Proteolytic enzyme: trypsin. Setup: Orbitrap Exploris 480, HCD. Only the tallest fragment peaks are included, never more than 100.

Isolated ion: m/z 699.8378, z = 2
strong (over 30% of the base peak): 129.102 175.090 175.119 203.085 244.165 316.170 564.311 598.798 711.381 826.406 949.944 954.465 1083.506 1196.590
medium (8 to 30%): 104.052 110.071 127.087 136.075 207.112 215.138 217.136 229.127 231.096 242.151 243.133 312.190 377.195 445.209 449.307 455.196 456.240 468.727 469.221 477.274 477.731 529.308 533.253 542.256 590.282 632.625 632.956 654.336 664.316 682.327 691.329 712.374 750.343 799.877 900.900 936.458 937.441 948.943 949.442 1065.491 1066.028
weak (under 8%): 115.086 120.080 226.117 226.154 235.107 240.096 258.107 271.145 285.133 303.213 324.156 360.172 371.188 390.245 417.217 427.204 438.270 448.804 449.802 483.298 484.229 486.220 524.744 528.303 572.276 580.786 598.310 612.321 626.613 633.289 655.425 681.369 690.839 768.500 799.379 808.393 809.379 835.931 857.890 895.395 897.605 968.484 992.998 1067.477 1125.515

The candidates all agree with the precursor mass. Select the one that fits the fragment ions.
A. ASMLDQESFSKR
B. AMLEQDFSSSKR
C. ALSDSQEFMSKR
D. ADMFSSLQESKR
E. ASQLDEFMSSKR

AMLEQDFSSSKR, choice B. Looking at matched b and y ions, we get 5 for A, 17 for B, 4 for C, 4 for D and 5 for E.

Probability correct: 99%
Annotation:
104.052 M immonium
120.080 F immonium
175.090 a_2
175.119 y_1
203.085 b_2
207.112 int. FS-CO
215.138 int. LE-CO
235.107 int. FS
240.096 int. EQ-H2O
243.133 int. LE
258.107 int. EQ
303.213 y_2
316.170 b_3
390.245 y_3
417.217 a_4
427.204 b_4-H2O
445.209 b_4
468.727 y_8-H2O(2+)
469.221 y_8-NH3(2+)
477.274 y_4
477.731 y_8(2+)
486.220 int. LEQD
533.253 y_9-H2O(2+)
542.256 y_9(2+)
564.311 y_5
590.282 y_10-NH3(2+)
598.798 y_10(2+)
664.316 y_11(2+)
690.839 p-H2O(2+)
691.329 p-NH3(2+)
711.381 y_6
808.393 y_7-H2O
809.379 y_7-NH3
826.406 y_7
936.458 y_8-H2O
937.441 y_8-NH3
954.465 y_8
1065.491 y_9-H2O
1083.506 y_9
1196.590 y_10